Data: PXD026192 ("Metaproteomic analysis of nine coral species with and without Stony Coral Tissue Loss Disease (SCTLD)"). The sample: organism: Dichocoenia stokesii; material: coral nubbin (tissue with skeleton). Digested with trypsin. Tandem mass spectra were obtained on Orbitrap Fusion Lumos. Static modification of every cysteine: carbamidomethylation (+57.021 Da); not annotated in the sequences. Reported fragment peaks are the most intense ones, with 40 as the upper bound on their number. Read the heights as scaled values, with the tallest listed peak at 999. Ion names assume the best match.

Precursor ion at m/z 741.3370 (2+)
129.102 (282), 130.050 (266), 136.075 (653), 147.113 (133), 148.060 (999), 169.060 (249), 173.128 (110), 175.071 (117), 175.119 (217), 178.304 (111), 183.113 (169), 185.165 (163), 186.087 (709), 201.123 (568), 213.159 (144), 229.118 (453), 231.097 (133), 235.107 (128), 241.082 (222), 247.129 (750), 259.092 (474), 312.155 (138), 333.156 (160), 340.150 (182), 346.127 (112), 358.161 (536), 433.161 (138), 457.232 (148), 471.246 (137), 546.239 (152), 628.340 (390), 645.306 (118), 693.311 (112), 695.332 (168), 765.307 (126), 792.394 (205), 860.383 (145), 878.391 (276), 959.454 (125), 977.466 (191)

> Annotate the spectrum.
130.050 → y1-H2O
148.060 → y1
169.060 → b2-NH3
185.165 → LV-CO internal
186.087 → b2
213.159 → LV internal
229.118 → y2-H2O
231.097 → EE-CO internal
235.107 → FS internal
241.082 → EE-H2O internal
247.129 → y2
259.092 → EE internal
333.156 → b3
346.127 → TDE internal
358.161 → y3-H2O
457.232 → DELV internal
471.246 → ELVE internal
765.307 → b7
860.383 → b8-H2O
878.391 → b8
959.454 → b9-H2O
977.466 → b9

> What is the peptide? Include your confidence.
GQFSTDELVEEVE - 0.99

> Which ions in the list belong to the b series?
b2, b3, b7, b8 and b9.

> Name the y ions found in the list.
y1 and y2.